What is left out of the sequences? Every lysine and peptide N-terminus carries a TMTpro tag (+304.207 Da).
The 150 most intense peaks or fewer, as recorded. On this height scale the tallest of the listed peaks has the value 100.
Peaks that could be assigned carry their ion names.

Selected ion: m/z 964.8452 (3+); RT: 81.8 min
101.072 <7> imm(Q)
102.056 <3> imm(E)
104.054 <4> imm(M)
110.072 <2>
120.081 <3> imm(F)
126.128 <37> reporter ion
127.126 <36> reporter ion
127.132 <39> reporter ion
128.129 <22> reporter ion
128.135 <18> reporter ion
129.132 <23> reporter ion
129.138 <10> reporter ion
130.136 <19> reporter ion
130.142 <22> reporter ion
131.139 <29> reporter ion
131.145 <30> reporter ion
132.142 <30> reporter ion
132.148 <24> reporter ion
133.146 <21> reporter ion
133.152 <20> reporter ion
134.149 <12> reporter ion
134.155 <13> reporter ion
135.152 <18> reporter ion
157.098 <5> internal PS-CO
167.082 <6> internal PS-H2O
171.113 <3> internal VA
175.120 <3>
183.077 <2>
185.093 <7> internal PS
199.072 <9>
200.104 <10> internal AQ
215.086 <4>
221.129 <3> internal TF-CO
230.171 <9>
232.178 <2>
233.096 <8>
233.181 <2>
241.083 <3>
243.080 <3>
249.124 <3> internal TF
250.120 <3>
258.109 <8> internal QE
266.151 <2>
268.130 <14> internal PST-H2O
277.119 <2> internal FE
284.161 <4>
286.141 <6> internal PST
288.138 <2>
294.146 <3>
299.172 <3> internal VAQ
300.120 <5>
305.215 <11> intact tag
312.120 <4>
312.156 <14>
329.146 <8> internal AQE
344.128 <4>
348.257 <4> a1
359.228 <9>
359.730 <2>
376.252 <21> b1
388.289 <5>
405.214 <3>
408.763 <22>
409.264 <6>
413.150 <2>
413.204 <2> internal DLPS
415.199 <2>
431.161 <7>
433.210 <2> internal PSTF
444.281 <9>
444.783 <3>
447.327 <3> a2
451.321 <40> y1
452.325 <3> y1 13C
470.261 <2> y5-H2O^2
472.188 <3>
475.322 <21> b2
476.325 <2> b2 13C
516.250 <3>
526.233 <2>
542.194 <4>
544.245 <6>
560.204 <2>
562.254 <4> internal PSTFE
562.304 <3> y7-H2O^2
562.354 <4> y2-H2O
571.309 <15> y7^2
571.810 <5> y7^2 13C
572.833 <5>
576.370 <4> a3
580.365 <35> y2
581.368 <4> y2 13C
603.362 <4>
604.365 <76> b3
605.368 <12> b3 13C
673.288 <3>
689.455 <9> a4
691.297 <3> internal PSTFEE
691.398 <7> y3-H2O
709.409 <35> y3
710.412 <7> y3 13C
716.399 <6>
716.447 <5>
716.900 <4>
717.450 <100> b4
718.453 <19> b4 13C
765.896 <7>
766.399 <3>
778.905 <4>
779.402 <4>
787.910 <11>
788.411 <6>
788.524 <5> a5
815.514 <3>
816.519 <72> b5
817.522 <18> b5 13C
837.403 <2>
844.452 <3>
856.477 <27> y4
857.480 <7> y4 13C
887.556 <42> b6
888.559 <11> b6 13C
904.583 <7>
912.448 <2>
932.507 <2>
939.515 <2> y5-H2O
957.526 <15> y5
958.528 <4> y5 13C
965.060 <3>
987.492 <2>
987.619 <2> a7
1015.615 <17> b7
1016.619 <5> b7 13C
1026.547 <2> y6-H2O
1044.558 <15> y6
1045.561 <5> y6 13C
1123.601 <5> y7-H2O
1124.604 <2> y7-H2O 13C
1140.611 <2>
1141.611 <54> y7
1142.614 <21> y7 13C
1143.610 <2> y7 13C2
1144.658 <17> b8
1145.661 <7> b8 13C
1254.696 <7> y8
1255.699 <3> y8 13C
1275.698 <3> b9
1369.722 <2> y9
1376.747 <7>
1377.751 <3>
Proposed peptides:
1) AVEIVAQEMM(ox)TDLPSTFEEK	high
2) AVEIVAQEM(ox)MTDLPSTFEEK	very low
The fragments leave the site open.
Modifications: oxidation on M10
Chemical formula: C114[13C]14H208N24[15N]4O42S2
Theoretical neutral mass: 2891.4793 Da
Error: +11.9 ppm
Matched intensity: 83%
Protein: Sterol carrier protein 2 (Scp2, P32020)
Location: 251-270
Taxon: Mus musculus
Neutral mass: 2891.514 Da
Order not fixed by the main ion series: M10-T11

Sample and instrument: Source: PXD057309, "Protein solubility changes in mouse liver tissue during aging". In terms of species, the sample is from Mus musculus. The sample: run type: fraction series; material: liver; fraction: 40. Enzyme used for proteolysis: trypsin. The peptide ions were fragmented by HCD; the mass spectrometer was Orbitrap Exploris 480.